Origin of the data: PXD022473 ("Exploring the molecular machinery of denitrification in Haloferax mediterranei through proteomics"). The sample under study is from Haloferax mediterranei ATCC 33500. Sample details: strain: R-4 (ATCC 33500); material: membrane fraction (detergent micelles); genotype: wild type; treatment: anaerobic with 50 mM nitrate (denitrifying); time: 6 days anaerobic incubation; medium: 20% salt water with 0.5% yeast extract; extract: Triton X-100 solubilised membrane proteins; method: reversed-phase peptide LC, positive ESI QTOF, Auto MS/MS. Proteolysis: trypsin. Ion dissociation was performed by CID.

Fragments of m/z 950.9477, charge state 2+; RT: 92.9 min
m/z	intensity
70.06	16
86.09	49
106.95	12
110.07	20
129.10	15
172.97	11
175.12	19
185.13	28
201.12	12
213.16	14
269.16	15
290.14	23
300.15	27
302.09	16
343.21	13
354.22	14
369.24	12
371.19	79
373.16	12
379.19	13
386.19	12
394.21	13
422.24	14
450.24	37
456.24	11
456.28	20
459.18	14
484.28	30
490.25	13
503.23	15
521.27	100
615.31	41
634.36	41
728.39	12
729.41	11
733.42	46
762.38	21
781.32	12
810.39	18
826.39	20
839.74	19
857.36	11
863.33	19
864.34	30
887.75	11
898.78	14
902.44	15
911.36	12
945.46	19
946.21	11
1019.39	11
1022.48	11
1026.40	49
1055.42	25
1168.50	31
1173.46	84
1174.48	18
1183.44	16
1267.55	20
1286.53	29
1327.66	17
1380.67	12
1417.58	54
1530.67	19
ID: LADAIMLFYDEEEADR
Conf.: highly likely, 90%
Calculated monoisotopic mass: 1899.8560 Da
Precursor error: +13.0 ppm
Intensity explained: 39%
Backbone bonds with an ion: 10 of 15
Protein: Methyltransferase domain-containing protein (menG, I3R1C4)
Position in protein: 158-173
Organism: Haloferax mediterranei
Measured neutral mass: 1899.881 Da
Explained peaks: immonium L/I (86.09), y1 (175.12), b2 (185.13), y2 (290.14), b3 (300.15), b4 (371.19), a5 (456.28), b5 (484.28), b6 (615.31), b7 (728.39), y7 (863.33), y8 (1026.40), y9 (1173.46), y10 (1286.53), y11 (1417.58), y12 (1530.67)